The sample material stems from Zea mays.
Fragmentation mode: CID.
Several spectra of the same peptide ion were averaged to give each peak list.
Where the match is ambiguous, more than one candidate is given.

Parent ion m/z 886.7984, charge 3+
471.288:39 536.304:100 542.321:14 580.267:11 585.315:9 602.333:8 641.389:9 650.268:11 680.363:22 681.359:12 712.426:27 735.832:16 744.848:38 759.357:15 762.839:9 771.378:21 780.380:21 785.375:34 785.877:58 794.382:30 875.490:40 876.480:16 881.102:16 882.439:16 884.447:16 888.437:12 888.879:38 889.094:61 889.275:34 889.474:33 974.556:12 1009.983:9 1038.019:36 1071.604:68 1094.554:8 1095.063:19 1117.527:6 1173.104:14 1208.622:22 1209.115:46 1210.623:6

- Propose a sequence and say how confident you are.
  {"IEAGTLGEIRDDMSVPVYAVAPLNK": "99%"}

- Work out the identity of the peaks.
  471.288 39 y4
536.304 100 y10²⁺
542.321 14 y5
580.267 11 unknown
585.315 9 b6
602.333 8 unknown
641.389 9 y6
650.268 11 unknown
680.363 22 unknown
681.359 12 unknown
712.426 27 y7
735.832 16 b14-H2O²⁺
744.848 38 b14²⁺
759.357 15 unknown
762.839 9 unknown
771.378 21 b8
780.380 21 unknown
785.375 34 b15-H2O²⁺
785.877 58 b15-NH3²⁺
794.382 30 b15²⁺
875.490 40 y8
876.480 16 y8 M+1
881.102 16 prec-NH3³⁺
882.439 16 unknown
884.447 16 b9
888.437 12 unknown
888.879 38 unknown
889.094 61 unknown
889.275 34 unknown
889.474 33 unknown
974.556 12 y9
1009.983 9 unknown
1038.019 36 unknown
1071.604 68 y10
1094.554 8 b21²⁺
1095.063 19 b21²⁺ M+1
1117.527 6 unknown
1173.104 14 y22²⁺
1208.622 22 y23²⁺
1209.115 46 y23²⁺ M+1
1210.623 6 unknown